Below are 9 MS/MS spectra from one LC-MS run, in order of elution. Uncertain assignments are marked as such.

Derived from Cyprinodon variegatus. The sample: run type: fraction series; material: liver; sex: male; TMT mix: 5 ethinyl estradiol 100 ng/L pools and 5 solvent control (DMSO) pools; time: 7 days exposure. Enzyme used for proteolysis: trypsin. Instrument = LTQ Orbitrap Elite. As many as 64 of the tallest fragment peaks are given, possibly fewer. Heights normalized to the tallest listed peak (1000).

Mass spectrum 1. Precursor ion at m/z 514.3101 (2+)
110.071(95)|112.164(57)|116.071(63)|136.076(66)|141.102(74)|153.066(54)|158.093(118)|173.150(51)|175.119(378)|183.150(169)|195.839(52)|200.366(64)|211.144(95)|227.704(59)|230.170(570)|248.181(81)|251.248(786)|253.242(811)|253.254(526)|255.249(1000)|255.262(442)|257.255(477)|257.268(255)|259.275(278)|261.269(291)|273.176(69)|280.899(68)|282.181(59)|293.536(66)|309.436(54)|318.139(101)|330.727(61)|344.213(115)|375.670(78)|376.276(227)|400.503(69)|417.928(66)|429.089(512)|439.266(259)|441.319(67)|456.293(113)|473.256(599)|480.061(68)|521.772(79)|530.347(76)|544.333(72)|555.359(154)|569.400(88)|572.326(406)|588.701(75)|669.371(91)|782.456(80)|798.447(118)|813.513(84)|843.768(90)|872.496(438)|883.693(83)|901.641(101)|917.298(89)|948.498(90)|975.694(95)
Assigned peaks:
175.12,y(1) +R
456.29,y(4) +PLA
555.36,y(5) +V
344.21,b(1) +[TMT6plex]-N
473.26,b(2) +E
572.33,b(3) +V
669.37,b(4) +P
782.46,b(5) +L
158.09,y(1)-NH3
439.27,y(4)-NH3
544.33,a(3)
282.18,int(PLA)
230.17,whole tag
Suggested sequence: [TMT6plex]-NEVPLAR (85%) or anything else (15%)

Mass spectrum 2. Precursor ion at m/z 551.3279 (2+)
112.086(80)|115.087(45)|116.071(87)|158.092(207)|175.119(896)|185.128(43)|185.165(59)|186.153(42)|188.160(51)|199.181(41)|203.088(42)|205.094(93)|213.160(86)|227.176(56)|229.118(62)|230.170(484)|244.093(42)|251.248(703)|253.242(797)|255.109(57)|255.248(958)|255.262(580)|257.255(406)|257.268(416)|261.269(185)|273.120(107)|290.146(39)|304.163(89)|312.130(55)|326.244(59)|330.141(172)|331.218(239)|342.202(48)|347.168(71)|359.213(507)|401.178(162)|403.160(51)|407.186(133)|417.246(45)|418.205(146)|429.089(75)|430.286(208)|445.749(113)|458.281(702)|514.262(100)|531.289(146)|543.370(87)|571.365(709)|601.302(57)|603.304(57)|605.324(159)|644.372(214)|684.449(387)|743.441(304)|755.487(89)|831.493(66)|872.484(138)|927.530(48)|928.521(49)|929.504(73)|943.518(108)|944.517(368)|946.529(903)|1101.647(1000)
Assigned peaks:
175.12,y(1) +R
290.15,y(2) +D
347.17,y(3) +G
418.21,y(4) +A
531.29,y(5) +L
644.37,y(6) +I
743.44,y(7) +V
359.21,b(1) +[TMT6plex]-E
458.28,b(2) +V
571.37,b(3) +I
684.45,b(4) +L
755.49,b(5) +A
927.53,b(7) +GD
158.09,y(1)-NH3
273.12,y(2)-NH3
330.14,y(3)-NH3
401.18,y(4)-NH3
514.26,y(5)-NH3
331.22,a(1)
430.29,a(2)
543.37,a(3)
1101.65,prec
244.09,int(AGD)
326.24,int(VIL)
112.09,Imm-R-NH3
230.17,whole tag
Suggested sequence: [TMT6plex]-EVILAGDR (98%)

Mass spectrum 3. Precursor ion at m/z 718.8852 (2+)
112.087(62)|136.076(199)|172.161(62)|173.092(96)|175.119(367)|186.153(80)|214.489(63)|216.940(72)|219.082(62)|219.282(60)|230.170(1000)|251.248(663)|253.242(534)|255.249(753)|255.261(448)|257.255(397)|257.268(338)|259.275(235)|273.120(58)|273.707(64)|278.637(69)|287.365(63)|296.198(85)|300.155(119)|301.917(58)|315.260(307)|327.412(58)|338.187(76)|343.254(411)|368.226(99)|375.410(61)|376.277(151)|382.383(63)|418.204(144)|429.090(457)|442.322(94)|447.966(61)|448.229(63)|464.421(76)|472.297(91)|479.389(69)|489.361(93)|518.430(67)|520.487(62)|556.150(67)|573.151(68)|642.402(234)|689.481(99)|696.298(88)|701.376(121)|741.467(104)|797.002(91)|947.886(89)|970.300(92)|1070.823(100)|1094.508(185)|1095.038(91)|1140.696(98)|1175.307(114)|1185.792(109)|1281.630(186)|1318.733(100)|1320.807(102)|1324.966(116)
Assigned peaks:
175.12,y(1) +R
418.20,y(3) +QD
696.30,y(5) +YD
1094.51,y(9)
343.25,b(1) +[TMT6plex]-I
442.32,b(2) +V
642.40,b(4) +AE
741.47,b(5) +V
273.12,y(2)-NH3
315.26,a(1)
300.16,int(VAE)
112.09,Imm-R-NH3
136.08,Imm-Y
230.17,whole tag
Suggested sequence: [TMT6plex]-IVAEVYDQDR (75%) or anything else (25%)

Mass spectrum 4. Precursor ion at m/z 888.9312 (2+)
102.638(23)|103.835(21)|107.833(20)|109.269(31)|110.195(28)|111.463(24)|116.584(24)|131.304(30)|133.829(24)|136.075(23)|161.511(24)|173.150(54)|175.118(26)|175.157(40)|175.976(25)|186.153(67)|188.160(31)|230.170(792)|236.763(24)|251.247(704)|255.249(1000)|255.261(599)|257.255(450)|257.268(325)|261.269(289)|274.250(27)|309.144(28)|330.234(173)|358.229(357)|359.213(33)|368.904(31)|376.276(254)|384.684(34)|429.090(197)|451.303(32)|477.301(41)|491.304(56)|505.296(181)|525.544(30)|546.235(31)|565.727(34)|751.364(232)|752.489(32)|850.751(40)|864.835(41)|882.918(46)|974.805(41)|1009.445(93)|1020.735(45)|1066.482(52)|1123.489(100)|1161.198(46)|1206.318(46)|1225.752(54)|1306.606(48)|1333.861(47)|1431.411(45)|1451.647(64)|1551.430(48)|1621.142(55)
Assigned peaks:
376.28,y(1) +K[TMT6plex]
491.30,y(2) +D
358.23,b(1) +[TMT6plex]-Q
505.30,b(2) +F
751.36,b(4) +MD
1009.45,b(6) +EE
1123.49,b(7) +N
330.23,a(1)
477.30,a(2)
136.08,Imm-Y
230.17,whole tag
Suggested sequence: [TMT6plex]-QFMDEENYDK[TMT6plex] (90%)

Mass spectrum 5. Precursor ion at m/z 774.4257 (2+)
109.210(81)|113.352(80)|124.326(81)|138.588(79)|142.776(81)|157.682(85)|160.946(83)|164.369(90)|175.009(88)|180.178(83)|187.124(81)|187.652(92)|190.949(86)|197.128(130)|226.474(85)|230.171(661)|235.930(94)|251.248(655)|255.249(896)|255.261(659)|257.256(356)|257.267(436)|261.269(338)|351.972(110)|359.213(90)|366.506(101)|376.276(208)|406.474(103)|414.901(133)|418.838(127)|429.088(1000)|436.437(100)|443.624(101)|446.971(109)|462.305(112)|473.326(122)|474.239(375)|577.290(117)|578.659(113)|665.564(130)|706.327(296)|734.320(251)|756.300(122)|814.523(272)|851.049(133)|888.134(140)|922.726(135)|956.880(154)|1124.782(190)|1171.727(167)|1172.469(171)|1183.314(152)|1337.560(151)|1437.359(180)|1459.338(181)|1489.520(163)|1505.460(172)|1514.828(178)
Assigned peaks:
376.28,y(1) +K[TMT6plex]
814.52,y(5)
359.21,b(1) +[TMT6plex]-E
474.24,b(2) +D
734.32,b(4) +ME
577.29,a(3)
706.33,a(4)
230.17,whole tag
Suggested sequence: [TMT6plex]-EDMEPVLEK[TMT6plex] (40%) or anything else (60%)

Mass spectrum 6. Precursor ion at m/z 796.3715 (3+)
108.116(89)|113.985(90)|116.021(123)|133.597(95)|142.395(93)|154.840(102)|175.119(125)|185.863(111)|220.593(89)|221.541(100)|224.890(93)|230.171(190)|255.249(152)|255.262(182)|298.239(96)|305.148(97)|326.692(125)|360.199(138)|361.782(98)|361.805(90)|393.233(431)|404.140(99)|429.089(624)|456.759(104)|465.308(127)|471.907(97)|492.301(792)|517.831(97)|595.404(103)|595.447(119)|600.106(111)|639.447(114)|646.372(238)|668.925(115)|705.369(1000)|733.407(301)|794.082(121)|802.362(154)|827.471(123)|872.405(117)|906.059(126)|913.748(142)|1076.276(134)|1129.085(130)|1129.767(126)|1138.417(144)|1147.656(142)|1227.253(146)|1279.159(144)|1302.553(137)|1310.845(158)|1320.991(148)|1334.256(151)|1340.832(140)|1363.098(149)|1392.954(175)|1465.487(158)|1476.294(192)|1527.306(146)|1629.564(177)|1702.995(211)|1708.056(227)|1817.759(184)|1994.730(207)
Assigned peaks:
175.12,y(1) +R
360.20,y(4) +GAG
705.37,y(7) +PFT
393.23,b(1) +[TMT6plex]-Y
492.30,b(2) +V
646.37,b(4) +PG
733.41,b(5) +S
404.14,int(SSND)
230.17,whole tag
Suggested sequence: [TMT6plex]-YVPGSSNDSSDSAADPFTGAGR (90%)

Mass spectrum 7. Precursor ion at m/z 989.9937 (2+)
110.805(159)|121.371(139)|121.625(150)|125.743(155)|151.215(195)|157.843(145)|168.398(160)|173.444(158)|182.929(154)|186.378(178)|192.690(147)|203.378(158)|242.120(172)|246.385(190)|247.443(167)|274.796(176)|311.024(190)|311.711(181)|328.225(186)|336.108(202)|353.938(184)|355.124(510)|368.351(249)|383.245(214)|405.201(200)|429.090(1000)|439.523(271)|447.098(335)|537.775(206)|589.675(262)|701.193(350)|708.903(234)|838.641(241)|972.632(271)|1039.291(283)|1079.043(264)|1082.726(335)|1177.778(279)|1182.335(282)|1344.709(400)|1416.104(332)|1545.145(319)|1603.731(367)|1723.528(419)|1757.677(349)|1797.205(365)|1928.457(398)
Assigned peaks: no assignments
Suggested sequence: no reliable match

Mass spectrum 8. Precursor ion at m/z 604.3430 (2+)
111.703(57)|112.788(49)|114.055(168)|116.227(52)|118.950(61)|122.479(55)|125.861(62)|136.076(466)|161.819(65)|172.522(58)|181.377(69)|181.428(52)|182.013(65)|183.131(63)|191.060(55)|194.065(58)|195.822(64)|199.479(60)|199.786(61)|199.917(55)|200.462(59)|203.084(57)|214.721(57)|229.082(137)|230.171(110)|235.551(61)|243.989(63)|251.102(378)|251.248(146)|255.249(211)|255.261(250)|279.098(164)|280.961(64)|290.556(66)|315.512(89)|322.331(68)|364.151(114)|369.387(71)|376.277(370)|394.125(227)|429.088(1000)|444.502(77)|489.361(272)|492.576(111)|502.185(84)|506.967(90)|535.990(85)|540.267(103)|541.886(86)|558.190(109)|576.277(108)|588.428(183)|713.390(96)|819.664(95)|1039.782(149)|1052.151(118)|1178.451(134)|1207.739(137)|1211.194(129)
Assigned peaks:
376.28,y(1) +K[TMT6plex]
489.36,y(2) +L
588.43,y(3) +V
114.06,b(1) +[Acetyl]-A
229.08,b(2) +D
364.15,a(3)
394.13,int(DYD)
136.08,Imm-Y
230.17,whole tag
Suggested sequence: [Acetyl]-ADYDLVLK[TMT6plex] (65%) or anything else (35%)

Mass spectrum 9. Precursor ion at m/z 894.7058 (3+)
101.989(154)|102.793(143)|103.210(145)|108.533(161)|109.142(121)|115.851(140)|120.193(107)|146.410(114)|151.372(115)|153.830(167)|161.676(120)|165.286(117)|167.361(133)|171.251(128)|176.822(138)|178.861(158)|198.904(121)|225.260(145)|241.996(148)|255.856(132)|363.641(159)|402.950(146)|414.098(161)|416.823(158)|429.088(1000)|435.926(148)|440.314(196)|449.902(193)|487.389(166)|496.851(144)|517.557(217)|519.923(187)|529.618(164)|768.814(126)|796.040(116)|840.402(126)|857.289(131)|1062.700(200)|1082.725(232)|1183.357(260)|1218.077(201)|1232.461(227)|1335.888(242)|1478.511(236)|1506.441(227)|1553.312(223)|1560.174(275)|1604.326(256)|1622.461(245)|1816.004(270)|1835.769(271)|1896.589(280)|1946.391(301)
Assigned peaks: no assignments
Suggested sequence: no peptide assigned